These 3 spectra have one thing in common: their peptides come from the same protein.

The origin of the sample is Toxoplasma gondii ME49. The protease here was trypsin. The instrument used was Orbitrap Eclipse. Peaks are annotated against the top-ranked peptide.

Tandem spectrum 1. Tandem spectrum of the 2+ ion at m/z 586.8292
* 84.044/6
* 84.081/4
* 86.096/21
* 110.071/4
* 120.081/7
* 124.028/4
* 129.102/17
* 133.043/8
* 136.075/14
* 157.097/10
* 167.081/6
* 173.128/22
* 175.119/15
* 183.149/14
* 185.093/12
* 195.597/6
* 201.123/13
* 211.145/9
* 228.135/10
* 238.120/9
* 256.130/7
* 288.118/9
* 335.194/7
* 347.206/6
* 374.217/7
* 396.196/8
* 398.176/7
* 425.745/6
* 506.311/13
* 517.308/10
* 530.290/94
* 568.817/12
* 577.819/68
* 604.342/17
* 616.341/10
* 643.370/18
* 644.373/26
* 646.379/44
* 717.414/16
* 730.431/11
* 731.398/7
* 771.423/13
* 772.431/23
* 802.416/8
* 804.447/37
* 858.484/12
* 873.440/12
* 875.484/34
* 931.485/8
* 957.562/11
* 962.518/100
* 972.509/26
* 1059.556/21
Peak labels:
y3	335.194
y6	646.379
y7	717.414
y8	804.447
y9	875.484
y10	962.518
y11 2+	530.290
b2	211.145
y1-H2O	129.102
a2	183.149
int. PS-CO	157.097
int. PS-H2O	167.081
int. PS	185.093
int. PSA-H2O	238.120
int. PSA	256.130
imm(K-NH3)	84.081
imm(L/I)	86.096
Best hit: LPSASAPLTSTK
Estimated confidence: 99%
Runners-up: none found

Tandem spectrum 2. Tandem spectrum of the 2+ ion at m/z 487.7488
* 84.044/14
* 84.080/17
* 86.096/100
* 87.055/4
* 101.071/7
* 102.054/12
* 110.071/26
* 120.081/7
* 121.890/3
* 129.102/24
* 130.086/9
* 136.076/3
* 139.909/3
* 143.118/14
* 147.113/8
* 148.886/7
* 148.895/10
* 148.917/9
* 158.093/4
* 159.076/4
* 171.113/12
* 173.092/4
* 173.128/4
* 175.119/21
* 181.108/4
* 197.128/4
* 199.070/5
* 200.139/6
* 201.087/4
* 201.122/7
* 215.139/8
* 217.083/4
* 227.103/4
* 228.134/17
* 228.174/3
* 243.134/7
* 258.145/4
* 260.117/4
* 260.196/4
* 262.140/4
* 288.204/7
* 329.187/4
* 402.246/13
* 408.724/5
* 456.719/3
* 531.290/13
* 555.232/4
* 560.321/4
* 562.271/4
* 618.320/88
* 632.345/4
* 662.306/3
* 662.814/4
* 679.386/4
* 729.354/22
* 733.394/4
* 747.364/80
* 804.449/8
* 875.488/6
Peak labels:
y1	175.119
y2	288.204
y3	402.246
y4	531.290
y5	618.320
y6	747.364
b3	228.134
y1-NH3	158.093
y6-H2O	729.354
a2	87.055
a3	200.139
int. GL-CO	143.118
int. GL	171.113
int. ES-H2O	199.070
int. LE-CO	215.139
int. ES	217.083
int. LE	243.134
imm(E-H2O)	84.044
imm(L/I)	86.096
imm(E)	102.054
Best hit: GGLESENLR
Estimated confidence: 99%
Runners-up: none found

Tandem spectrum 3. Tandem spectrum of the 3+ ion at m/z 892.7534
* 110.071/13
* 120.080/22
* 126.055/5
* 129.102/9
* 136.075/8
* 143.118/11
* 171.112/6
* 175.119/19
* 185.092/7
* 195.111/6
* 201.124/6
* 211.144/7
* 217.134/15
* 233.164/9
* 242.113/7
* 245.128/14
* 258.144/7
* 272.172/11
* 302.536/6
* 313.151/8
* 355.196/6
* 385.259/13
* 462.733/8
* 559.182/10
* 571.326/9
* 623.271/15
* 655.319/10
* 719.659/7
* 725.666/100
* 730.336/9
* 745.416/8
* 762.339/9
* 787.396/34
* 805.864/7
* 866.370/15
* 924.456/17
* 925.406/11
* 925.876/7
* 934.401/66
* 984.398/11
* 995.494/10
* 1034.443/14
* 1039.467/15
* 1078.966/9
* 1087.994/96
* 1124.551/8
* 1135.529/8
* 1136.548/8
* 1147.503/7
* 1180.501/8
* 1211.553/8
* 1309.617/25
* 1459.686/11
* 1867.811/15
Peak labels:
y1	175.119
y2	272.172
y3	385.259
y5	571.326
y7	787.396
y8	924.456
y8 2+	462.733
y9	995.494
y10	1124.551
y12	1309.617
y12 2+	655.319
y15 2+	805.864
y17	1867.811
y17 2+	934.401
y19 2+	1039.467
y20 2+	1087.994
b2	171.112
b3	258.144
b4	355.196
y17-H2O 2+	925.406
y17-NH3 2+	925.876
y20-H2O 2+	1078.966
a2	143.118
int. SP	185.092
int. IS	201.124
int. PL	211.144
int. PF-CO	217.134
int. PF	245.128
int. PC[+57.0215]GED	559.182
imm(H)	110.071
imm(F)	120.080
Best hit: GISPFPPLPC[+57.0215]GEDGQEAHSEGELPR
Estimated confidence: 99%
Runners-up: none found

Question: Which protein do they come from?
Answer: C-5 cytosine-specific DNA methylase superfamily protein (TGME49_243610, S8GF75).

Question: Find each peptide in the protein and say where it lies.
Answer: GISPFPPLPCGEDGQEAHSEGELPR (32-56), GGLESENLR (82-90), LPSASAPLTSTK (420-431).

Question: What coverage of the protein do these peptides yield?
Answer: Sequence coverage: 46/883 residues, 5%.